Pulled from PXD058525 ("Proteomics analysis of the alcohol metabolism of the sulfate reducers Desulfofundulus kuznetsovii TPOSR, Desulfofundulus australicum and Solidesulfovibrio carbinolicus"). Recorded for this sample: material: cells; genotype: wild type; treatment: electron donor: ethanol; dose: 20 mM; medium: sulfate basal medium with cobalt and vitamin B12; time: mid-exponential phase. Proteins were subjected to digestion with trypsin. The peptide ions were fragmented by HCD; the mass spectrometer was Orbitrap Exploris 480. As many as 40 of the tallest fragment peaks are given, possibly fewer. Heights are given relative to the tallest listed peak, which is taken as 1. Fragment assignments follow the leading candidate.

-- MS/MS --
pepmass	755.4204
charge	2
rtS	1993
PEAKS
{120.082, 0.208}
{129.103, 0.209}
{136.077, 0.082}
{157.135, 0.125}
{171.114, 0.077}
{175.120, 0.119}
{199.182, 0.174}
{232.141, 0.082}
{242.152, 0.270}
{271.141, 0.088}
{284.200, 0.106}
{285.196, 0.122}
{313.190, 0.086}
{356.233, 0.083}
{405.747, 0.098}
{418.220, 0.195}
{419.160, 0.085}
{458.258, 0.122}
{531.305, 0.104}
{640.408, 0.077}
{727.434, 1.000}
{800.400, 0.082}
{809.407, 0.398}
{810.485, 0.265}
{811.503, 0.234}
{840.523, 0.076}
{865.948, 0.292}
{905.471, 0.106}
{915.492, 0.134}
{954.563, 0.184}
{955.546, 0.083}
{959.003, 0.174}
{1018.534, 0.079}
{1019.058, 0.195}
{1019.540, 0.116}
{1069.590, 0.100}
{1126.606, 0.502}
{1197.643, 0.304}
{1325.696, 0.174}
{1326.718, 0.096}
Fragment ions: 175.12: y1 +R; 232.14: y2 +G; 418.22: y3 +W; 531.31: y4 +I; 727.43: y6 +PV; 840.52: y7 +I; 954.56: y8 +N; 1069.59: y9 +D; 1126.61: y10 +G; 1197.64: y11 +A; 1325.70: y13 +GA; 242.15: b3 +ALG; 313.19: b4 +A; 157.14: a2; 285.20: a4; 171.11: internal-LG
Proposed peptide: ALGAAGDNIPVIWGR (99%)
Mass error: +10.8 ppm
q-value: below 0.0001
Source protein: Glycoside hydrolase (C3Y92_20385, A0A4V0YRF6)
Location: 166-180
Observed mass: 1508.826 Da
Stretches of unproven order: A1-L2, P10-V11